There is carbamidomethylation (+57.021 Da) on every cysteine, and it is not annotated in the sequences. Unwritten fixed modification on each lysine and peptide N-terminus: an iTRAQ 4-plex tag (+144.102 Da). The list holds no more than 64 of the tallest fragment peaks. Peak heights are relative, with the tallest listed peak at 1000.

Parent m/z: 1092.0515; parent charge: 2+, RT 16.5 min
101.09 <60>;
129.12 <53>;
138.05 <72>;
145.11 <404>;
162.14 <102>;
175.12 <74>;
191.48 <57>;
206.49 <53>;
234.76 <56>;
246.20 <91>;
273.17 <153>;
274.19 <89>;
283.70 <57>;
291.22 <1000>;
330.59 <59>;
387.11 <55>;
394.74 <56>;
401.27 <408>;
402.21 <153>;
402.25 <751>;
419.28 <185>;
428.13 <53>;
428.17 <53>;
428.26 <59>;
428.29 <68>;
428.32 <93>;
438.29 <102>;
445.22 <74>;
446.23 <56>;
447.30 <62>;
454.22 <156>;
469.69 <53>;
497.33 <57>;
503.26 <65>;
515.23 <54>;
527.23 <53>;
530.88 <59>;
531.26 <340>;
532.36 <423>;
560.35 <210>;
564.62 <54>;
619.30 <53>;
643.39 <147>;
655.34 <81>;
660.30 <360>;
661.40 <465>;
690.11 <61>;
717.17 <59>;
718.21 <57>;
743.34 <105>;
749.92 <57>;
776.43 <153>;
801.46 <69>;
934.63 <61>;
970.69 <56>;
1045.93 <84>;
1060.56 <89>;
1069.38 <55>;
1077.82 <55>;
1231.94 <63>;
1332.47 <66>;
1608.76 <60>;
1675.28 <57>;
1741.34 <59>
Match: QEEEM[+15.9949]QAKEDELQK, 0.99
Modifications: oxidation on M5 | Calculated monoisotopic mass: 2182.0789 Da | From protein: Myosin-11 (MYH11, P35749) | Organism: Homo sapiens
Fragment assignments:
y1	291.22
y2-NH3	402.25
y4	661.40
y3	532.36
y2-H2O	401.27
b4	660.30
b3	531.26
y2	419.28
b2	402.21
y5	776.43
b1	273.17
y4-H2O	643.39
b5-CH4SO	743.34
y1-NH3	274.19
a3	503.26

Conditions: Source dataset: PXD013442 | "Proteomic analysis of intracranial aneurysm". The biological source of the sample is Homo sapiens. Conditions of this sample: material: brain vessel tissue; groups in itraq mix: control and three intracranial aneurysm subgroups (pooled). Proteolysis: trypsin. The peptide ions were fragmented by HCD; the mass spectrometer was LTQ Orbitrap.